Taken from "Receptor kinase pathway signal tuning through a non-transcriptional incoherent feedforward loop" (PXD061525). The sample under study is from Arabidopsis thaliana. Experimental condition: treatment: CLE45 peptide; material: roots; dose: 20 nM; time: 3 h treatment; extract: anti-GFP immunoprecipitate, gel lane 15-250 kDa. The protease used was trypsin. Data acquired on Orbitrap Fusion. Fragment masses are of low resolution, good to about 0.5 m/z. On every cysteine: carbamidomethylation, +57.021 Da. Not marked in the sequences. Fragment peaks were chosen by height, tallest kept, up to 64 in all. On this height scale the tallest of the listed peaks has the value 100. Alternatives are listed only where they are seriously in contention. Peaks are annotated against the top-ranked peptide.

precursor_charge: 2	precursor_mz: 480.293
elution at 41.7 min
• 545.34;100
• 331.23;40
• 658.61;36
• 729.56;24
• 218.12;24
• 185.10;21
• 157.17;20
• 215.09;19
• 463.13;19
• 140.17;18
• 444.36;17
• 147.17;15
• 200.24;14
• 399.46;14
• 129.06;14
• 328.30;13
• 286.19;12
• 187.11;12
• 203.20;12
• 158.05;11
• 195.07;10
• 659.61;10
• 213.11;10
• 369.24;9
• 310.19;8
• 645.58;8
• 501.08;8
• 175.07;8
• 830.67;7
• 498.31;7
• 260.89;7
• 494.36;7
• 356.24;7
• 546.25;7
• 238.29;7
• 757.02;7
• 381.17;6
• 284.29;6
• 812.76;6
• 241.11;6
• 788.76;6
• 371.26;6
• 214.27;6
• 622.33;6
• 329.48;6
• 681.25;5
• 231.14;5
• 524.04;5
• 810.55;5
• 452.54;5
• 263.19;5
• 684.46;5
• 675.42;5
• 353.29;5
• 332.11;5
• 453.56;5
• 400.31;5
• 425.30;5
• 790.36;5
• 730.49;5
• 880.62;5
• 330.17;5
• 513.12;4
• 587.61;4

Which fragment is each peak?
y1-H2O 129.06, y1 147.17, y2-H2O 200.24, a2 203.20, b2-H2O 213.11, y2 218.12, b2 231.14, b3-H2O 284.29, y3 331.23, y4 444.36, b5-H2O 498.31, y5 545.34, y5 isotope 546.25, y6 658.61, y6 isotope 659.61, y7 729.56, y7 isotope 730.49, y8 830.67

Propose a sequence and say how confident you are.
1. ETAITILAK, 99%

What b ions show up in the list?
b2.

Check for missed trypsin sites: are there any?
No missed cleavages.

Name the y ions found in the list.
y1, y2, y3, y4, y5, y6, y7 and y8.

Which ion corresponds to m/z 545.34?
The ion at m/z 545.34 is y5, corresponding to the last 5 residues (TILAK), charge 1+.